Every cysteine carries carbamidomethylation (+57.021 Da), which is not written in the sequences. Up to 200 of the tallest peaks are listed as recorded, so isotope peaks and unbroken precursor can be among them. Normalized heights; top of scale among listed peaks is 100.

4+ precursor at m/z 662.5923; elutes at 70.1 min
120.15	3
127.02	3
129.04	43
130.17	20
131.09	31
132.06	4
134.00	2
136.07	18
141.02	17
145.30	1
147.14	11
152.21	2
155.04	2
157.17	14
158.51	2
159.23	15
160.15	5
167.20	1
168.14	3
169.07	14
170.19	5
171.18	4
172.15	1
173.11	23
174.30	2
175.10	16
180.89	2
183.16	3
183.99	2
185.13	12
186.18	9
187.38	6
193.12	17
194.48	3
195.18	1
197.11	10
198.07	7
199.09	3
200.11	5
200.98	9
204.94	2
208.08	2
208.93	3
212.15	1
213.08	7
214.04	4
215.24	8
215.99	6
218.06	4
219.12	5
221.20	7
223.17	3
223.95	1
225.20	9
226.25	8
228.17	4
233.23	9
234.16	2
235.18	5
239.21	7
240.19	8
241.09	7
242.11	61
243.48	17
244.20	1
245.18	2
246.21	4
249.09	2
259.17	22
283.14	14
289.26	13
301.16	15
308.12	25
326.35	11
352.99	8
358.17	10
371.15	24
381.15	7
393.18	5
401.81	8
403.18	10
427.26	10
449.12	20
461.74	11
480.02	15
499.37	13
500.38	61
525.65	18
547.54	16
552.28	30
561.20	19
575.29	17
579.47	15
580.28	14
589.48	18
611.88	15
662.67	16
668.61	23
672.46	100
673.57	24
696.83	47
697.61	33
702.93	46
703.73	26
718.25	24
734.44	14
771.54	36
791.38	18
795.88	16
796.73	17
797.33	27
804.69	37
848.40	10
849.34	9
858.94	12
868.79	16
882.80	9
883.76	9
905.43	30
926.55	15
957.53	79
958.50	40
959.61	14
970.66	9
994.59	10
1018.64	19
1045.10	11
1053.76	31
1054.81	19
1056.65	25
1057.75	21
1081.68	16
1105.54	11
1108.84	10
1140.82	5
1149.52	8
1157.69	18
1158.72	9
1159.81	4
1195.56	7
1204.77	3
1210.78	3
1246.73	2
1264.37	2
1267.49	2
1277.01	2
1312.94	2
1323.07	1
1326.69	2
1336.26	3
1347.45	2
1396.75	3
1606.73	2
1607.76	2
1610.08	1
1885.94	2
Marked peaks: 175.10 y1; 500.38 y4; 672.46 y6; 771.54 y7; 957.53 y8; 1056.65 y9; 1157.69 y10; 1607.76 y14; 804.69 y14 2+; 868.79 y15 2+; 1053.76 y19 2+; 702.93 y19 3+; 129.04 b2; 242.11 b3; 427.26 b5; 797.33 b9; 157.17 y1-H2O; 579.47 y10 2+ or y15 3+; 159.23 imm. W; 673.57 y6 isotope; 958.50 y8 isotope; 1158.72 y10 isotope
Match: GALQGDPASDKPDTHTVWVGDVLIR 99%
Modified residues: none | Elemental formula: C116H183N33O38 | Monoisotopic mass: 2646.3402 Da | Precursor neutral mass: 2646.340 Da | Order not fixed by the main ion series: G1-A2, Q4-G5, P7-S9, P12-H15, G20-D21, V22-I24

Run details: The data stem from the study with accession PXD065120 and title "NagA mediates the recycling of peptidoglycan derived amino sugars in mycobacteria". Derived from Mycolicibacterium smegmatis. Sample details: material: whole cells; medium: Middlebrook 7H9; time: mid-exponential phase (OD600 0.8); genotype: wild type. The peptides come from proteins digested with trypsin. MS/MS acquired on Orbitrap Fusion. Fragments were measured at unit resolution, so match them within 0.5 m/z.